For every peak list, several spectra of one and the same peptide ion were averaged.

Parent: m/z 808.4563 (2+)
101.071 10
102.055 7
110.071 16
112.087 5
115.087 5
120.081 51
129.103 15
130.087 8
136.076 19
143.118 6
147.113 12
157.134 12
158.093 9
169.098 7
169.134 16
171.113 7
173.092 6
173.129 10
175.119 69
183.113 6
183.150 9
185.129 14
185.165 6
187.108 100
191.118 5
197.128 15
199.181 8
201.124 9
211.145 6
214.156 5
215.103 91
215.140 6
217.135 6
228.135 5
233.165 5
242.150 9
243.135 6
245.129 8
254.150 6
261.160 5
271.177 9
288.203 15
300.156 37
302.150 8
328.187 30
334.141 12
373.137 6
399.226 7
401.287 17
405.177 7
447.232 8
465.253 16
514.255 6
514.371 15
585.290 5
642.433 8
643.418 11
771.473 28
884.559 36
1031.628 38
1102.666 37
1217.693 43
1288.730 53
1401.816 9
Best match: DVIADAFLQ[+0.9840]QILLR
Est. probability: 55%
Runners-up: DVIADAFLQQ[+0.9840]ILLR, probability 45%
Ions assigned (first sequence): 175.119 -> y1 | 288.203 -> y2 | 401.287 -> y3 | 514.371 -> y4 | 642.433 -> y5 | 771.473 -> y6 | 884.559 -> y7 | 1031.628 -> y8 | 1102.666 -> y9 | 1217.693 -> y10 | 1288.730 -> y11 | 1401.816 -> y12 | 215.103 -> b2 | 328.187 -> b3 | 399.226 -> b4 | 514.255 -> b5 | 585.290 -> b6 | 158.093 -> y1-NH3 | 271.177 -> y2-NH3 | 187.108 -> a2 | 157.134 -> internal-IA-CO | 185.129 -> internal-IA | 214.156 -> internal-QI-CO | 215.140 -> internal-LQ[+0.9840]-CO | 233.165 -> internal-FL-CO | 242.150 -> internal-QI | 243.135 -> internal-LQ[+0.9840] | 261.160 -> internal-FL | 300.156 -> internal-IAD | 334.141 -> internal-DAF | 405.177 -> internal-ADAF | 447.232 -> internal-DAFL | 101.071 -> immonium Q | 112.087 -> immonium R-NH3 | 120.081 -> immonium F

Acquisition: organism=Escherichia coli. Which fragmentation method? HCD.